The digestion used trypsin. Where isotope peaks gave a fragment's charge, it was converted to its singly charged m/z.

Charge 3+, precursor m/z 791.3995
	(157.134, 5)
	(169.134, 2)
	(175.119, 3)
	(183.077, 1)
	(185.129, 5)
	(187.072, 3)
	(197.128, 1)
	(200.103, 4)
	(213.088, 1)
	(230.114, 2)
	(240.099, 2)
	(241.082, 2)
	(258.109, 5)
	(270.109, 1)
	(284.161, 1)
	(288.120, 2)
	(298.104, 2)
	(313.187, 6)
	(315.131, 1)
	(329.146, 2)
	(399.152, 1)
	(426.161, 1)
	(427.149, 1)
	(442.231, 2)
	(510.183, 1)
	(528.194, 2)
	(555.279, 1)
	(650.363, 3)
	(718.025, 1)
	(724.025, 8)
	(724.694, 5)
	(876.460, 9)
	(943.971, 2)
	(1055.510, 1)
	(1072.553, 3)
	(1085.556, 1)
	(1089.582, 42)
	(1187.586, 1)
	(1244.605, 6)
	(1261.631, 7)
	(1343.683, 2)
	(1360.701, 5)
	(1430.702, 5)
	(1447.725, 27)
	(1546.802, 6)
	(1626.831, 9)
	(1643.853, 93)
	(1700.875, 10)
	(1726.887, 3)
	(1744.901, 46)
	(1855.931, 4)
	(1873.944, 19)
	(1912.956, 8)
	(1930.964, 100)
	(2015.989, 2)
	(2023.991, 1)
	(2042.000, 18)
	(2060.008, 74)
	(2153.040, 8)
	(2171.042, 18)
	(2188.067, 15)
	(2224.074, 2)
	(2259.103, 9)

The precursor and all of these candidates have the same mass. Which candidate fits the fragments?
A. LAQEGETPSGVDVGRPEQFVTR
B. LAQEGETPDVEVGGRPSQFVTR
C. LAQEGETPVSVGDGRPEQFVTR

It is C, LAQEGETPVSVGDGRPEQFVTR.

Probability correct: 99%
Assigned peaks:
y1 175.119
y5 650.363
y7 876.460
y9 1089.582
y11 1261.631
y12 1360.701
y13 1447.725
y14 1546.802
y15 1643.853
y16 1744.901
y17 1873.944
y18 1930.964
y19 2060.008
y20 2188.067
y21 2259.103
b2 185.129
b3 313.187
b4 442.231
y9-NH3 1072.553
y10-NH3 1187.586
y11-NH3 1244.605
y12-NH3 1343.683
y13-NH3 1430.702
y15-NH3 1626.831
y16-H2O 1726.887
y17-H2O 1855.931
y18-H2O 1912.956
y19-H2O 2042.000
y20-NH3 2171.042
a2 157.134
internal PV-CO 169.134
internal EG 187.072
internal PV 197.128
internal AQ 200.103
internal QE-CO 230.114
internal QE-H2O 240.099
internal QE 258.109
internal GET-H2O 270.109
internal PVS 284.161
internal GET 288.120
internal QEG 315.131
internal AQE 329.146
internal PVSVGD 555.279